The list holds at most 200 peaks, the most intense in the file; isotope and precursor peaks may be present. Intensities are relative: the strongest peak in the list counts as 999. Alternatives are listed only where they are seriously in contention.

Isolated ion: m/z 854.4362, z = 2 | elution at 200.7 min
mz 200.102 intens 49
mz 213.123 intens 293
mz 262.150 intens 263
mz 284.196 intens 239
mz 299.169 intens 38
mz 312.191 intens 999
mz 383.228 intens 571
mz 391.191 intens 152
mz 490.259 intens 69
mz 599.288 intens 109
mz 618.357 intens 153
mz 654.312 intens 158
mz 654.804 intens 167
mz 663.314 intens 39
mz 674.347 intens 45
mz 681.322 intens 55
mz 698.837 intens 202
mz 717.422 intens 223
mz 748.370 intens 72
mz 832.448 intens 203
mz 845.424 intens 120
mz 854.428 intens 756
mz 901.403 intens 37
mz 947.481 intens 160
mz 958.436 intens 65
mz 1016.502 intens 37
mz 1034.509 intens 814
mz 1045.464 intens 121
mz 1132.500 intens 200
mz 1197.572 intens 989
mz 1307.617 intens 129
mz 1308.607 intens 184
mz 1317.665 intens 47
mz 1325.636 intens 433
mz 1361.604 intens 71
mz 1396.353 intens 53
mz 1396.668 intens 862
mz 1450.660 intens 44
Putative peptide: (fo)-IAVAQYSDDVKVESR (very likely)
Modifications: formylation on the N-terminus; Formula: C73H118N20O27; Calculated mass: 1706.8475 Da; Error: +6.0 ppm; Share of listed intensity explained: 93%; Bond coverage: 12 of 14; Organism: Homo sapiens; Precursor neutral mass: 1706.858 Da
Identified fragments: 262.150 (y(2)+), 391.191 (y(3)+), 490.259 (y(4)+), 618.357 (y(5)+), 717.422 (y(6)+), 832.448 (y(7)+), 947.481 (y(8)+), 1034.509 (y(9)+), 1197.572 (y(10)+), 599.288 (y(10)++), 1325.636 (y(11)+), 663.314 (y(11)++), 1396.668 (y(12)+), 698.837 (y(12)++), 748.370 (y(13)++), 213.123 (b(2)+), 312.191 (b(3)+), 383.228 (b(4)+), 674.347 (b(6)+), 1317.665 (b(12)+), 1016.502 (y(9)-H2O+), 1307.617 (y(11)-H2O+), 1308.607 (y(11)-NH3+), 654.312 (y(11)-H2O++), 654.804 (y(11)-NH3++), 284.196 (a(3)+), 845.424 (parent-H2O++), 854.428 (parent++), 200.102 (internal-AQ), 299.169 (internal-VAQ)

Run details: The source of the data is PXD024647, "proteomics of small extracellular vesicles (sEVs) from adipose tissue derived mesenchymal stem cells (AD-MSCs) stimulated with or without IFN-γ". The specimen is from Homo sapiens. Experimental condition: strain: adipose tissue-derived mesenchymal stem cells (passage 4); material: small extracellular vesicles from culture supernatant; treatment: none (control); medium: serum-free advanced DMEM with GlutaMAX; time: 48 h conditioning; extract: ultracentrifugation-enriched small extracellular vesicles, tryptic digest. Protease: trypsin. The peptides were measured on Q Exactive HF.